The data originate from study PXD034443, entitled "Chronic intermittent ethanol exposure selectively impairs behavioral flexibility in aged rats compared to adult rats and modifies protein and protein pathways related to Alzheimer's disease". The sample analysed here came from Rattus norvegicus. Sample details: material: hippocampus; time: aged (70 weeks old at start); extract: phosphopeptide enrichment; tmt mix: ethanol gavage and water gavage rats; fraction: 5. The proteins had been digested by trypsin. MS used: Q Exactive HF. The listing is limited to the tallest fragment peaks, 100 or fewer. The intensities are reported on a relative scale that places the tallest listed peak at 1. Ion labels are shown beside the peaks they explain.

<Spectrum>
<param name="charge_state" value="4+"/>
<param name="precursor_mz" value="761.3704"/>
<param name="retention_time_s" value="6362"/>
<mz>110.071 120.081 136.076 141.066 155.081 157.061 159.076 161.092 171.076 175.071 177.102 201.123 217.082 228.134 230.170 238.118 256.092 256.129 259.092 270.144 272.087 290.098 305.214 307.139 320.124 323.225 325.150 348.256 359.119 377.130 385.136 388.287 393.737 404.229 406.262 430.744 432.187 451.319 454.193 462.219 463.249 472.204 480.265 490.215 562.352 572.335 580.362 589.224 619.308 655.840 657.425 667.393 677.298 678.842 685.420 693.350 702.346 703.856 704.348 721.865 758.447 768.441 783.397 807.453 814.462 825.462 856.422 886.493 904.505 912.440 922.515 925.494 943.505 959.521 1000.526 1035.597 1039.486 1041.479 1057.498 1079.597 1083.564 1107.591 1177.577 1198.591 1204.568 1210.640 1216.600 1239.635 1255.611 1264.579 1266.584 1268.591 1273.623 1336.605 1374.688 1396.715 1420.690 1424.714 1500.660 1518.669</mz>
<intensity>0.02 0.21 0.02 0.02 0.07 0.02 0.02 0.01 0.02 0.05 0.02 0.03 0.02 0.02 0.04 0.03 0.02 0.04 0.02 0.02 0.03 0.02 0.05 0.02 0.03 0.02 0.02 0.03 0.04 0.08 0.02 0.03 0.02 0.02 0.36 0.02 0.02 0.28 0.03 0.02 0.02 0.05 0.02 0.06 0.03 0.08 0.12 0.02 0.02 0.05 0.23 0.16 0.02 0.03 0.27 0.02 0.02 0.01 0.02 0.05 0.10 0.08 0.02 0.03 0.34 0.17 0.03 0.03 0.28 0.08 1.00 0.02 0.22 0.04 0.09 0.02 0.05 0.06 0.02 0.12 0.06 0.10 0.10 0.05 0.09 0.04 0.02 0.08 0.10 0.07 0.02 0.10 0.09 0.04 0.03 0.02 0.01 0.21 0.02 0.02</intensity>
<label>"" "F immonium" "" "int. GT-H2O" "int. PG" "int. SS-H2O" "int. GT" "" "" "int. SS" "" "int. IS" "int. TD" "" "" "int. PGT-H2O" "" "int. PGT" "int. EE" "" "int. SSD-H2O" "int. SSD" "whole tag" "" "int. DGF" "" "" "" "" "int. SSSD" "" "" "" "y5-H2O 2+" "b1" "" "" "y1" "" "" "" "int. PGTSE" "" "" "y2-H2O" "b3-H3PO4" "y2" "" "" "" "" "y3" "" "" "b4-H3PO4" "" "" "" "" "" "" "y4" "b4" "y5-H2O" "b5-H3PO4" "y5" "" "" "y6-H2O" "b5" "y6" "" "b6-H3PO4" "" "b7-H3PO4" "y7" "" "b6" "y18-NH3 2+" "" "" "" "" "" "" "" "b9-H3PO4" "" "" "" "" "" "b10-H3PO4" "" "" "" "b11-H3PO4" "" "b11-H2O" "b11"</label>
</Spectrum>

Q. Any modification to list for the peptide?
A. Yes - a TMTpro tag on the N-terminus, phosphorylation on S3 and a TMTpro tag on K23.

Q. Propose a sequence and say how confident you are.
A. {"(+304.21)-TPS(+79.97)LEEGTDGFISSSDIPGTSEK(+304.21)": "98%"}

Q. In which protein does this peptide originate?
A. Solute carrier family 43, member 1 (Slc43a1, A0A8I6A4J7), residues 307 to 329.

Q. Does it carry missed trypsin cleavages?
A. None present.

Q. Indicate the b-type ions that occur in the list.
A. b1, b4, b5, b6 and b11.

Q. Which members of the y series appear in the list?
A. y1, y2, y3, y4, y5, y6 and y7.